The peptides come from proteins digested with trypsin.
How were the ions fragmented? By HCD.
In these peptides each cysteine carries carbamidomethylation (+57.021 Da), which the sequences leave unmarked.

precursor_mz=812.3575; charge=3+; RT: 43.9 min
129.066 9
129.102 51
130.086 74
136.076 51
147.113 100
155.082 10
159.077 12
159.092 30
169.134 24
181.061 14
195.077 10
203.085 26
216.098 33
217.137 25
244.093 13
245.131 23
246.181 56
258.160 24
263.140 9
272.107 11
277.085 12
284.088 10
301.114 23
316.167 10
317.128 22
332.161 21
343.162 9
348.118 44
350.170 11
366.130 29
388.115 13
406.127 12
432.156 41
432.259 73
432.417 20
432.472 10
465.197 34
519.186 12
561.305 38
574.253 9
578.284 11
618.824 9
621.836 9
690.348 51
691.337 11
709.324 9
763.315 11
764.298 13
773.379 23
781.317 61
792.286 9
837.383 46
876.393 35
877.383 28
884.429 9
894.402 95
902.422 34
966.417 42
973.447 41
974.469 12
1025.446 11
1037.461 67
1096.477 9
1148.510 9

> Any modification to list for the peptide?
Reportable modification: yes; oxidation on M16.

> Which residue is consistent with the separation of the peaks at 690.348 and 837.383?
Spacing 147.035 -> methionine (M) with oxidation, residue mass 147.035.

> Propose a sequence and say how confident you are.
MGQDSYVLMASSQAEM[Oxidation]EEWVK
Confidence: 0.99

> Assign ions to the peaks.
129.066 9 ?
129.102 51 y_1-18
130.086 74 y_1-17
136.076 51 Imm-Y
147.113 100 y_1
155.082 10 ?
159.077 12 AS internal
159.092 30 Imm-W
169.134 24 ?
181.061 14 ?
195.077 10 ?
203.085 26 MA internal
216.098 33 SQ internal
217.137 25 LM-28 internal
244.093 13 QD internal
245.131 23 LM internal
246.181 56 y_2
258.160 24 ?
263.140 9 YV internal
272.107 11 ?
277.085 12 EM[Oxidation] internal
284.088 10 ?
301.114 23 GQD internal
316.167 10 LMA internal
317.128 22 b_3
332.161 21 SYV-18 internal
343.162 9 ?
348.118 44 DSY-18 internal
350.170 11 SYV internal
366.130 29 DSY internal
388.115 13 EM[Oxidation]E-18 internal
406.127 12 EM[Oxidation]E internal
432.156 41 b_4
432.259 73 y_3
432.417 20 ?
432.472 10 ?
465.197 34 DSYV internal
519.186 12 b_5
561.305 38 y_4
574.253 9 y_9-18(2+)
578.284 11 ?
618.824 9 ?
621.836 9 ?
690.348 51 y_5
691.337 11 ?
709.324 9 ?
763.315 11 b_7-18
764.298 13 b_7-17
773.379 23 y_6-64
781.317 61 b_7
792.286 9 ?
837.383 46 y_6
876.393 35 b_8-18
877.383 28 b_8-17
884.429 9 ?
894.402 95 b_8
902.422 34 y_7-64
966.417 42 y_7
973.447 41 ?
974.469 12 ?
1025.446 11 b_9
1037.461 67 y_8
1096.477 9 b_10
1148.510 9 y_9-17